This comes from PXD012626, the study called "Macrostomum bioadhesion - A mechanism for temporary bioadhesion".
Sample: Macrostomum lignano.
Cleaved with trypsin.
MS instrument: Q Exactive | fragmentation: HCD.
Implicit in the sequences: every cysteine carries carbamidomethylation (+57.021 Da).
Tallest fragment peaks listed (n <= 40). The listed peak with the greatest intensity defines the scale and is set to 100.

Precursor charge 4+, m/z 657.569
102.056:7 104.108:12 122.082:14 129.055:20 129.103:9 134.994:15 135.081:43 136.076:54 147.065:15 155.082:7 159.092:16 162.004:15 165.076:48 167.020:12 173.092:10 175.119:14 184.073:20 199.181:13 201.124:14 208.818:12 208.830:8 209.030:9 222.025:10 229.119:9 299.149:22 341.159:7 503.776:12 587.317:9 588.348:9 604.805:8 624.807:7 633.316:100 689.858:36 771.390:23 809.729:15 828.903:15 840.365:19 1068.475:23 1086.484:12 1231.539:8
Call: EAWERGEIDYLGSDRFDNVLSR (good, 90%)
Mods: none; Elemental formula: C114H171N33O39; Bonds covered: 9 of 21; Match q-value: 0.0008; Observed mass: 2626.247 Da; Order not shown by the fragments: E1-A2, W3-I8, S13-D14, R15-D17, N18-S21
Explained peaks: y1 = 175.12; y5 = 588.35; y8^2 = 503.78; y10^2 = 604.81; y11^2 = 633.32; y12^2 = 689.86; y13^2 = 771.39; y14^2 = 828.90; y20^3 = 809.73; b9 = 1086.48; y11-NH3^2 = 624.81; b7-H2O = 840.37; b9-H2O = 1068.48; b10-H2O = 1231.54; a1 = 102.06; a2 = 173.09; internal-LS = 201.12; internal-ID = 229.12; Y immonium = 136.08; W immonium = 159.09